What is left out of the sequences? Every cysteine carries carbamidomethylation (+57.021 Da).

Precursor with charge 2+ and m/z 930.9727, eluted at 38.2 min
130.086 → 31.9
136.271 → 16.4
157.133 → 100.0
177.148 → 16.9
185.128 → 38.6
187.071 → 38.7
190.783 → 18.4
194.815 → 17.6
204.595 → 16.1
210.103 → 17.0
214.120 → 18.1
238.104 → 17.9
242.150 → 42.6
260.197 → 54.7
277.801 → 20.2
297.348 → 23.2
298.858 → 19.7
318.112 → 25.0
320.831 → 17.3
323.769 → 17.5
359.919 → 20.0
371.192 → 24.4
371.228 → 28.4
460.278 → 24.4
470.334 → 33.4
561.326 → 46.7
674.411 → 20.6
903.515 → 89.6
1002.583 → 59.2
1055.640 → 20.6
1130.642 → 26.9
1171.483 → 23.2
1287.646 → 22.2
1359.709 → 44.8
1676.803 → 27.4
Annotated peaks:
* 260.197 = y2 +LK
* 460.278 = y4 +AE
* 561.326 = y5 +T
* 674.411 = y6 +L
* 903.515 = y8 +TQ
* 1002.583 = y9 +V
* 1130.642 = y10 +Q
* 1359.709 = y12 +DN
* 1676.803 = y15 +GEM
* 185.128 = b2 +AI
* 242.150 = b3 +G
* 371.192 = b4 +E
* 130.086 = y1-17
* 371.228 = y3-18
* 157.133 = a2
* 187.071 = int. GE
* 318.112 = int. GEM
Matches: {"AIGEMDNQVTQLTAELK": "99%"}
Modified residues: none
Calculated monoisotopic mass: 1859.9299 Da
Explained intensity: 67%
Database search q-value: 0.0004
Measured neutral mass: 1859.931 Da
Order not fixed by the main ion series: A1-I2, D6-N7, T10-Q11, A14-E15, L16-K17

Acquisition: The digestion used trypsin. The instrument was Q Exactive.